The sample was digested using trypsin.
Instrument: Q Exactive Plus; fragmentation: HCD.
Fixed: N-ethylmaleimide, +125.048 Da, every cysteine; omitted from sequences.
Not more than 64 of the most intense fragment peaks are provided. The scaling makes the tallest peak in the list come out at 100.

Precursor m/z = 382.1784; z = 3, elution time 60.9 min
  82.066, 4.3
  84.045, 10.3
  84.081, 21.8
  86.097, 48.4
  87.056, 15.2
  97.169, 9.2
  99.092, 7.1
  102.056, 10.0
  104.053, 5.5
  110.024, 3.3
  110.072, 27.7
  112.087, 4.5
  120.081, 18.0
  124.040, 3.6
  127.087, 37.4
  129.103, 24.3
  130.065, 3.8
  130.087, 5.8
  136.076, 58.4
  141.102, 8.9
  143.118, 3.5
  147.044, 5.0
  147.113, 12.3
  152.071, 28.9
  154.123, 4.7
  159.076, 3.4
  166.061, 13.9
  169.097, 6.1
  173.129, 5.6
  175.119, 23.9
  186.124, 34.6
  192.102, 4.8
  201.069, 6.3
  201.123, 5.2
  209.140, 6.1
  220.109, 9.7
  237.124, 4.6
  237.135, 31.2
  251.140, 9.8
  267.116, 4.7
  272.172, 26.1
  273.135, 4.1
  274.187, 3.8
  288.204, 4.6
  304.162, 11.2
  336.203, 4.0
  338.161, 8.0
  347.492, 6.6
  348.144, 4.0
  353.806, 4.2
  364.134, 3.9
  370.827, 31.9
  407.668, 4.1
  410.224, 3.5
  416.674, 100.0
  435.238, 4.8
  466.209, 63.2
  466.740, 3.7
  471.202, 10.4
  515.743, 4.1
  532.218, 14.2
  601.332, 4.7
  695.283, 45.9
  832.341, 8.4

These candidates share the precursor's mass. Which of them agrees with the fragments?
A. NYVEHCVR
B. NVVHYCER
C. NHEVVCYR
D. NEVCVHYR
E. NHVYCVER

B. The number of matched b and y ions is 3 for A, 9 for B, 2 for C, 2 for D and 3 for E.

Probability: 99%
Ion assignments:
y5++	416.674
y6++	466.209
imm(Y)	136.076
y4	695.283
a2	186.124
int VH	237.135
imm(H)	110.072
y1	175.119
a1	87.056
y3	532.218
y2	304.162
imm(E-H2O)	84.045
imm(E)	102.056
y5	832.341
int VH-CO	209.140
imm(R-NH3)	112.087
y5-H2O++	407.668
y7++	515.743
y4++	348.144
int VVH	336.203